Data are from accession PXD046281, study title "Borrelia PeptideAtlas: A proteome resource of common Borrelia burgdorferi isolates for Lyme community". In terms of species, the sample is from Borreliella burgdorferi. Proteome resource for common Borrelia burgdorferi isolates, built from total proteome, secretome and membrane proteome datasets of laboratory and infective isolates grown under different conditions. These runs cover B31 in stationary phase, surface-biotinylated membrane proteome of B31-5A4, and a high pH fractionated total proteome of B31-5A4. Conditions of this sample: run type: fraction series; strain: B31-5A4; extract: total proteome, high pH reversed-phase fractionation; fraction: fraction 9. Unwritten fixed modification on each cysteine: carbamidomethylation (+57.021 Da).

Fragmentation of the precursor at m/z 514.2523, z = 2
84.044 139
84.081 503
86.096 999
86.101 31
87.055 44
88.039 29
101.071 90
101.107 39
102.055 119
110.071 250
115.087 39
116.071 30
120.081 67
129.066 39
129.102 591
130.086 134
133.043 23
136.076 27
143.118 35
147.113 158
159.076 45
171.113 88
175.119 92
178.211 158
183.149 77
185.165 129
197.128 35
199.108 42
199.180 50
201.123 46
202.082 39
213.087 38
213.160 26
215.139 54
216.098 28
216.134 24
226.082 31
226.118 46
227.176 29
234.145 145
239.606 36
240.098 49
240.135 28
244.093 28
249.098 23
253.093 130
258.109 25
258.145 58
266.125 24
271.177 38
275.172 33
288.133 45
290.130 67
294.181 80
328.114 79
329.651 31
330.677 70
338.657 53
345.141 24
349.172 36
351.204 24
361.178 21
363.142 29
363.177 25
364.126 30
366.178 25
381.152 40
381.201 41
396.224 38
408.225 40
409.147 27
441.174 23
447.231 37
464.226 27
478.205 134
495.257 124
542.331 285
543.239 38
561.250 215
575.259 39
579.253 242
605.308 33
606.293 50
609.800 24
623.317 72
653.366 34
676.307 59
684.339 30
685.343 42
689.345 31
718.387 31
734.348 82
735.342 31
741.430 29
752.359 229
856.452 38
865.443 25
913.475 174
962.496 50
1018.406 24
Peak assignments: none made
Sequence: no reliable match
Neutral mass: 1026.490 Da